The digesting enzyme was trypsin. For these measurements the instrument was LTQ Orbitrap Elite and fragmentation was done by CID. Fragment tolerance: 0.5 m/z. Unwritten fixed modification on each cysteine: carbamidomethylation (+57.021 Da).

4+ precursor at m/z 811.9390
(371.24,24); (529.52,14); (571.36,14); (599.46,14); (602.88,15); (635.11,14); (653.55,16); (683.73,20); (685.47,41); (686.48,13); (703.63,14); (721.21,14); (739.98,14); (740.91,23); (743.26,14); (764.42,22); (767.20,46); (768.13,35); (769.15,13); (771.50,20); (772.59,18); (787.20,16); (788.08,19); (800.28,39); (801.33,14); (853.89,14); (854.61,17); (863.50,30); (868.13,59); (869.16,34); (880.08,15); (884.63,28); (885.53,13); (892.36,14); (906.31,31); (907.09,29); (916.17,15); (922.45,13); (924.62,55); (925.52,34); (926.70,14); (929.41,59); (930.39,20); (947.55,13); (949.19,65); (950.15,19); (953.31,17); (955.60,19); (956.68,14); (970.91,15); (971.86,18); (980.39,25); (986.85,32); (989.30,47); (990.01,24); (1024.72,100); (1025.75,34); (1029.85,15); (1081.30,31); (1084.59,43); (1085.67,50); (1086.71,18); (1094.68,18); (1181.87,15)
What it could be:
- SAEIKELLAEIAELSDKVTFKEDNSLPVR | 0.99
Modifications: none
Theoretical neutral mass: 3243.7238 Da
Cleavages seen: 20 of 28
Neutral mass: 3243.727 Da
Order not shown by the fragments: S1-A2, E6-L7, S15-V18, S25-L26, P27-R29
Assignments: 371.24: y3; 529.52: y9++ or b5; 571.36: y5; 599.46: b11++; 602.88: y10++; 635.11: b12++; 653.55: y11++; 685.47: y6; 686.48: y6 iso1; 721.21: y19+++; 771.50: b7; 788.08: y21+++; 800.28: y7; 801.33: y7 iso1; 868.13: y15++; 884.63: b8; 885.53: b8 iso1; 892.36: b24+++; 906.31: y24+++; 924.62: y16++; 929.41: y8; 930.39: y8 iso1; 949.19: y25+++; 955.60: b9; 956.68: b9 iso1; 970.91: b18++; 986.85: y26+++; 989.30: y17++; 1024.72: y18++; 1029.85: y27+++; 1081.30: y19++; 1084.59: b10; 1085.67: b20-H2O++; 1094.68: b20++